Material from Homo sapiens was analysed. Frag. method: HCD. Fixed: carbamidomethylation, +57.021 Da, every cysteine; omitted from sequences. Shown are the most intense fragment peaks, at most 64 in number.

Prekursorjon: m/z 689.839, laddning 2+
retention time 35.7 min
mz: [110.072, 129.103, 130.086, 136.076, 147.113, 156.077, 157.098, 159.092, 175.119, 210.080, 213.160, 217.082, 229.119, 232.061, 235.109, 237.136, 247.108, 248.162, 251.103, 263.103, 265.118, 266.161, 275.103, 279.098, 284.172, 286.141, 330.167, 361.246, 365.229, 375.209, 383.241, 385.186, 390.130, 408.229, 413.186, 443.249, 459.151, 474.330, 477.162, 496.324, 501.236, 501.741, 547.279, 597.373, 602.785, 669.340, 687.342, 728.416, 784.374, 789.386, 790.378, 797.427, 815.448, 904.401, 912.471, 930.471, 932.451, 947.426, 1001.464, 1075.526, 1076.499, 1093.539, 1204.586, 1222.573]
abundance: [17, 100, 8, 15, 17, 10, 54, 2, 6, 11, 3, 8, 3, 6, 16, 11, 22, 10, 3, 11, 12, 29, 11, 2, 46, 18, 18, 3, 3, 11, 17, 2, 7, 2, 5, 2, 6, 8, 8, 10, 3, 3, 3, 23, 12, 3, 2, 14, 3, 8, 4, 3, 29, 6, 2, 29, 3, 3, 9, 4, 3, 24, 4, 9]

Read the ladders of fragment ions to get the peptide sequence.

Precursor record: m/z 689.839 | charge 2+ | neutral mass 1377.663 Da.

y-ion series, C-terminus onward, starting at 19.018 (water plus a proton):
y1 147.113: +128.095 = K
y2 284.172: +137.059 = H
y3 383.241: +99.069 = V
y4 496.324: +113.083 = L/I
y5 597.373: +101.049 = T
y6 728.416: +131.043 = M
y7 815.448: +87.032 = S
y8 930.471: +115.023 = D
y9 1093.539: +163.068 = Y
y10 1222.573: +129.034 = E
Between the last y ion and the whole peptide (MH+): 156.10 = perhaps R, or G + V (order unknown)

b series | from N-terminus | start H+ (1.007):
b ion 157.098: +156.091 = perhaps R, or G + V (order unknown)
b ion 286.141: +129.043 = E

Partial sequence: (156.091 Da)EYDSMTLVHK. L stands for leucine or isoleucine, which have the same mass.

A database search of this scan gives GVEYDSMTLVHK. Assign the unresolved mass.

Gap 156.091 -> GV (156.090)
The peptide's calculated mass is 1377.660 Da.

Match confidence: firm, 99%
Marked peaks:
m/z 147.113: y1
m/z 284.172: y2
m/z 383.241: y3
m/z 496.324: y4
m/z 597.373: y5
m/z 728.416: y6
m/z 815.448: y7
m/z 408.229: y7++
m/z 930.471: y8
m/z 1093.539: y9
m/z 1222.573: y10
m/z 157.098: b2
m/z 286.141: b3
m/z 130.086: y1-NH3
m/z 266.161: y2-H2O
m/z 365.229: y3-H2O
m/z 912.471: y8-H2O
m/z 1075.526: y9-H2O
m/z 602.785: y10-H2O++
m/z 129.103: a2
m/z 213.160: internal LV
m/z 229.119: internal VE
m/z 237.136: internal VH
m/z 251.103: internal YD-CO
m/z 279.098: internal YD
m/z 110.072: H immonium
m/z 136.076: Y immonium